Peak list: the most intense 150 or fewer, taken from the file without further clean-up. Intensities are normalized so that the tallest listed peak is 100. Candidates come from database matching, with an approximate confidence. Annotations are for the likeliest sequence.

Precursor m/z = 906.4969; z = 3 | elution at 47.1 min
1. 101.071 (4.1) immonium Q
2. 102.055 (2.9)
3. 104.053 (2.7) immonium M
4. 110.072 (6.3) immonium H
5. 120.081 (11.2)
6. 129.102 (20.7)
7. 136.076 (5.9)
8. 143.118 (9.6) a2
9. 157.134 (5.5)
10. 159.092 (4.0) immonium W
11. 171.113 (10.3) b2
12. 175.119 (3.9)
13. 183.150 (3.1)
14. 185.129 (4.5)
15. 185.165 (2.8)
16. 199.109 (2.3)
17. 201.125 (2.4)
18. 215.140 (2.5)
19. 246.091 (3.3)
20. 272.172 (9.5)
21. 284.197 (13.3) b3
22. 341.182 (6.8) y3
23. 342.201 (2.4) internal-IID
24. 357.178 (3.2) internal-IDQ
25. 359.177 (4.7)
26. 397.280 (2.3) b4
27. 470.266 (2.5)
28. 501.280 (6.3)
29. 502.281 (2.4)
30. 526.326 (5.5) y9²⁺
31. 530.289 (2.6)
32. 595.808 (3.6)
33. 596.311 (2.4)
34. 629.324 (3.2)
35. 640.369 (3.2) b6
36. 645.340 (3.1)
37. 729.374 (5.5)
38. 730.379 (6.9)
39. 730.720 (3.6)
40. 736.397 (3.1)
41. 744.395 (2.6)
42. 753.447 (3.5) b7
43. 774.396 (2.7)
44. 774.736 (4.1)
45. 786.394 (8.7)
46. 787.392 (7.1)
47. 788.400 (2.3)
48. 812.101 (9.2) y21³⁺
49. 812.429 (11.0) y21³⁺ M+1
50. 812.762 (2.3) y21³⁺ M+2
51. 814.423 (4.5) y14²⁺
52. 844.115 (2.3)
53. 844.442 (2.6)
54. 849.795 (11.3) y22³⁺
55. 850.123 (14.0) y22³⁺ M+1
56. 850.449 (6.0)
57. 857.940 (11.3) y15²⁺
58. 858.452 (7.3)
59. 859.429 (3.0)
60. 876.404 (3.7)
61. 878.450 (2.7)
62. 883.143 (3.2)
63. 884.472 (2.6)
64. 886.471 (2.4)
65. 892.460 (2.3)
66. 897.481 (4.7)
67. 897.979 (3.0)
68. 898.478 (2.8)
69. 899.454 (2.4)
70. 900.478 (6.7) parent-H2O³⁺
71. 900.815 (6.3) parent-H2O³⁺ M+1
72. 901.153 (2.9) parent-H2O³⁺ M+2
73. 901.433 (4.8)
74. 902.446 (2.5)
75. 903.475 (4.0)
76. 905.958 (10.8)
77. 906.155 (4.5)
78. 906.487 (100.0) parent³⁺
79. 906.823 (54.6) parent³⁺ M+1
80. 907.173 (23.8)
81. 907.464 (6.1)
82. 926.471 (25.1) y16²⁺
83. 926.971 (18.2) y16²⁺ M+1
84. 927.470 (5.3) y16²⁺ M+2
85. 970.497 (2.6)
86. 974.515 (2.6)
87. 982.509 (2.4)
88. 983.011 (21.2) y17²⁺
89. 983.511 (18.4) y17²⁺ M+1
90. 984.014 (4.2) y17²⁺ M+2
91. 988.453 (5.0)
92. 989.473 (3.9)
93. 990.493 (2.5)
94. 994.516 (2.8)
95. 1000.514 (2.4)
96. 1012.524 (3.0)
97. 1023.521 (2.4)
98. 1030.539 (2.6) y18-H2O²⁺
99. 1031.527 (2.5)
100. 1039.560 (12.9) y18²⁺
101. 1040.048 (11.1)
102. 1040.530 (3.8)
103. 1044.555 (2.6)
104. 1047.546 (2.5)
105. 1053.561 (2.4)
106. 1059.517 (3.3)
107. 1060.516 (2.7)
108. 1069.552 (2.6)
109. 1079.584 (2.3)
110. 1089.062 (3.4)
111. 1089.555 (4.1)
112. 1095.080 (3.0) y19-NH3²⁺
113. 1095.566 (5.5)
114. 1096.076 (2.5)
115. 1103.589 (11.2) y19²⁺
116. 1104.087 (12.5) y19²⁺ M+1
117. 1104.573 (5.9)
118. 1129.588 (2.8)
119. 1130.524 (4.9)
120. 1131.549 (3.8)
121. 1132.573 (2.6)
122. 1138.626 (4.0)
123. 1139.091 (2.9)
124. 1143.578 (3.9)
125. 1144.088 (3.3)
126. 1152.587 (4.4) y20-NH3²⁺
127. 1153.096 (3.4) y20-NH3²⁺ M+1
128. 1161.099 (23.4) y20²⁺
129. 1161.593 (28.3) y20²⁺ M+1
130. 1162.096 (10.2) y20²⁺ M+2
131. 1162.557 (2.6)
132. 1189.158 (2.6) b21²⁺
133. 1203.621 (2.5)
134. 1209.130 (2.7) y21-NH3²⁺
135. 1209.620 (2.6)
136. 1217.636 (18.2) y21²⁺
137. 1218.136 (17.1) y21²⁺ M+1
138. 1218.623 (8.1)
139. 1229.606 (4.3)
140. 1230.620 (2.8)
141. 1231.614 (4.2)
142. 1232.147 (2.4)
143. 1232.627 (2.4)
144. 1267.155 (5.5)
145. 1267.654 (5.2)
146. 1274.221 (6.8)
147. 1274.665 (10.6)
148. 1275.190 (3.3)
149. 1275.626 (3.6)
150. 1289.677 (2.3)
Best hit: AVIIDQLLHSGWMSDATRRLLPPQ
Match probability: 0.90
Close rivals: -
Mods: none | Molecular formula: C121H197N35O34S | Calculated mass: 2716.4483 Da | Share of listed intensity explained: 55% | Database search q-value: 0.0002 | Protein's organism: Akkermansia muciniphila | Neutral mass: 2716.469 Da

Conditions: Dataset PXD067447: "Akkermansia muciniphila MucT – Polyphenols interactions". Species: Akkermansia muciniphila ATCC BAA-835. Recorded for this sample: strain: MucT (ATCC BAA-835); material: cells; medium: basal medium; treatment: vehicle control; time: 21 h. The digesting enzyme was trypsin. Note that the data were acquired on Orbitrap Exploris 480 with HCD fragmentation.